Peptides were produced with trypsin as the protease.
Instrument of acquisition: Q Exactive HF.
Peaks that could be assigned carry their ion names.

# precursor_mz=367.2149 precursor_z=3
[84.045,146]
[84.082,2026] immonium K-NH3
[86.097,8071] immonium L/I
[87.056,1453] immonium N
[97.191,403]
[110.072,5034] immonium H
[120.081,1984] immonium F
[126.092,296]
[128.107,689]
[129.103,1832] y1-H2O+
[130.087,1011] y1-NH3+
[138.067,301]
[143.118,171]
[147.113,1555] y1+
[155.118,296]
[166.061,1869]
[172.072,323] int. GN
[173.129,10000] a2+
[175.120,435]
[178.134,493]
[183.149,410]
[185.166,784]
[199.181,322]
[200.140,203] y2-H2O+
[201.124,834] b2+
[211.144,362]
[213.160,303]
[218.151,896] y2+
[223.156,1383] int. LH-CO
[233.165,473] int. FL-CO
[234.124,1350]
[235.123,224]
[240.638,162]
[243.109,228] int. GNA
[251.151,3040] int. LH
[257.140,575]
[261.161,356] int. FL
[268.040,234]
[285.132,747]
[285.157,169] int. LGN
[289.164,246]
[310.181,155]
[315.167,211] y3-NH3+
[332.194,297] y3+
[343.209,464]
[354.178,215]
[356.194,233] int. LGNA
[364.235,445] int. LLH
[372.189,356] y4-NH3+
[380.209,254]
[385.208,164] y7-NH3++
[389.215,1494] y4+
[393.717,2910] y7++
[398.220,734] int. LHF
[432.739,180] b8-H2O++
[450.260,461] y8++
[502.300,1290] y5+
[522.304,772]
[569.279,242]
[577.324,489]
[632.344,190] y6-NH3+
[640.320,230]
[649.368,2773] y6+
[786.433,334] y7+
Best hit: SLLHFLGNAK
Posterior probability: 99%
Elemental formula: C51H82N14O13 | Theoretical neutral mass: 1098.6186 Da | Error: +3.9 ppm | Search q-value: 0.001 | Neutral mass: 1098.623 Da | Specificity: one end was not made by the enzyme